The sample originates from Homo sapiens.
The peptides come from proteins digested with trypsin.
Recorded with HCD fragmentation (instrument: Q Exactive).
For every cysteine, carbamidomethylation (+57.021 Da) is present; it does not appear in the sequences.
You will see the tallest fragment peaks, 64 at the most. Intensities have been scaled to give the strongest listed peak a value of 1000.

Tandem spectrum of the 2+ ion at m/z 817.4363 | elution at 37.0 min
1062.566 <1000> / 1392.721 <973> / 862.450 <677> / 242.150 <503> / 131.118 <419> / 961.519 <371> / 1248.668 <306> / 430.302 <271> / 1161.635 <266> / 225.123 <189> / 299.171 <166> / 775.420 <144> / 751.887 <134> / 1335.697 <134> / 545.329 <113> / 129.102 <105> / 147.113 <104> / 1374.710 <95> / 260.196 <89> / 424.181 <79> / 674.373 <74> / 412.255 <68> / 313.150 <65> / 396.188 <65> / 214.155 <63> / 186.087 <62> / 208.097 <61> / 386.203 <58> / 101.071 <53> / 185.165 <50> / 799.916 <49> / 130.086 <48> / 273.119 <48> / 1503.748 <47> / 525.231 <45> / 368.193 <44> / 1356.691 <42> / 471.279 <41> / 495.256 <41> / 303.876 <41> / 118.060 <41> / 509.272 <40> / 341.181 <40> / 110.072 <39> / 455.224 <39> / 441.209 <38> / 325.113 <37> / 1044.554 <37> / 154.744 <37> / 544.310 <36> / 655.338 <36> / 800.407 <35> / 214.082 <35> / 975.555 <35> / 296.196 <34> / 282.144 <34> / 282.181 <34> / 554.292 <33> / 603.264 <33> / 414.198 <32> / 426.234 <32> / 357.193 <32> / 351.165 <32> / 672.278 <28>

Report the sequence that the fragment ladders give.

The precursor ion at m/z 817.4363 carries charge 2+, so its neutral mass is 1632.858 Da.

With water plus a proton (19.018) as the starting point, the y ladder from the C-terminus reads:
y1 147.113: +128.095 = K
y2 260.196: +113.083 = L/I
y4 430.302: +170.106 = tentatively A + V, or G + L/I, order unknown
y5 545.329: +115.027 = D
y6 674.373: +129.044 = E
y7 775.420: +101.047 = T
y8 862.450: +87.030 = S
y9 961.519: +99.069 = V
y10 1062.566: +101.047 = T
y11 1161.635: +99.069 = V
y12 1248.668: +87.033 = S
y13 1335.697: +87.029 = S
y14 1392.721: +57.024 = G
Remaining mass between the last y ion and MH+: 241.14 = tentatively L/I + Q, order unknown

Beginning at a proton (1.007), read the b ions from the N-terminus:
b2 242.150: +241.143 = tentatively L/I + Q, order unknown
b3 299.171: +57.021 = G
b4 386.203: +87.032 = S

Reading, N- to C-terminus: [241.143]GSSVTVSTED[170.106]LK (unresolved stretches are given as masses). Each L may be isoleucine.

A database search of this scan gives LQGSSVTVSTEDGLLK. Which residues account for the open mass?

The gap of 241.143 is LQ, calculated 241.143.
The gap of 170.106 is GL, calculated 170.106.
Peptide mass: 1632.857 Da (calculated).

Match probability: 99%
Identified fragments: Imm-Q at 101.071, y1-18 at 129.102, y1-17 at 130.086, y1 at 147.113, internal QG at 186.087, a2 at 214.155, b2-17 at 225.123, b2 at 242.150, y2 at 260.196, internal QGS at 273.119, b3-17 at 282.144, b3 at 299.171, b4-18 at 368.193, b4 at 386.203, y4 at 430.302, b5-18 at 455.224, y5 at 545.329, b6-18 at 554.292, b7-18 at 655.338, y6 at 674.373, y15-18^2 at 751.887, y7 at 775.420, y8 at 862.450, y9 at 961.519, y10-18 at 1044.554, y10 at 1062.566, y11 at 1161.635, y12 at 1248.668, y13 at 1335.697, y14-18 at 1374.710, y14 at 1392.721, y15-17 at 1503.748